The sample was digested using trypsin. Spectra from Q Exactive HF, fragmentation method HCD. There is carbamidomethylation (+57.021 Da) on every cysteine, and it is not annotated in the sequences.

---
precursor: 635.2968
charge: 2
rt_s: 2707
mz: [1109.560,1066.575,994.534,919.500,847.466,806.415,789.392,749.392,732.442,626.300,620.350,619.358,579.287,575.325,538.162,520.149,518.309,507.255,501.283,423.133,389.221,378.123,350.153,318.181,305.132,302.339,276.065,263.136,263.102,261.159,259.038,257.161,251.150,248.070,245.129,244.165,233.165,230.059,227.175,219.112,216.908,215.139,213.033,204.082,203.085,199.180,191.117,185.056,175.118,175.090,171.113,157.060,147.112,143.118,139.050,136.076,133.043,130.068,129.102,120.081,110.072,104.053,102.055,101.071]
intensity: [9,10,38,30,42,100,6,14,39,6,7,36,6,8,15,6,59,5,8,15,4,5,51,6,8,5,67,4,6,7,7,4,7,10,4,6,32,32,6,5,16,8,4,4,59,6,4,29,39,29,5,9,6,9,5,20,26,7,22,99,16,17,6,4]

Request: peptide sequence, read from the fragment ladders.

The 2+ precursor ion, m/z 635.2968, has neutral mass 1268.579 Da.

y ladder as read from the C-terminus, with water plus a proton (19.018) as the base:
y1 175.118: +156.100 = R
y 518.309: +343.191 = a gap that this step does not resolve
y 619.358: +101.049 = T
y 732.442: +113.084 = L/I
y 847.466: +115.024 = D
y 994.534: +147.068 = F
y 1109.560: +115.026 = D
From the last y ion to the intact peptide (MH+): 160.03 = C(+57.02)

From a start of one proton (1.007), the b ions read from the N-terminal end:
b2 276.065: +275.058 = maybe C(+57.02) + D; order not shown
b3 423.133: +147.068 = F
b4 538.162: +115.029 = D

These steps get as far as CDFDLT[gap 343.191]R, leaving the gaps open. I and L are not distinguished.

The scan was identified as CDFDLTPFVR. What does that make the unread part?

PFV accounts for the 343.191 gap (calc. 343.190).
The whole peptide comes to 1268.586 Da, against 1268.579 measured.

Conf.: 90%
Assignments: 120.081 -> immonium F, 133.043 -> a1+, 175.118 -> y1+, 215.139 -> internal-LT, 245.129 -> internal-PF, 248.070 -> a2+, 257.161 -> y2-NH3+, 263.102 -> internal-DF, 276.065 -> b2+, 423.133 -> b3+, 501.283 -> y4-NH3+, 518.309 -> y4+, 520.149 -> b4-H2O+, 538.162 -> b4+, 619.358 -> y5+, 626.300 -> prec-H2O++, 732.442 -> y6+, 847.466 -> y7+, 994.534 -> y8+, 1109.560 -> y9+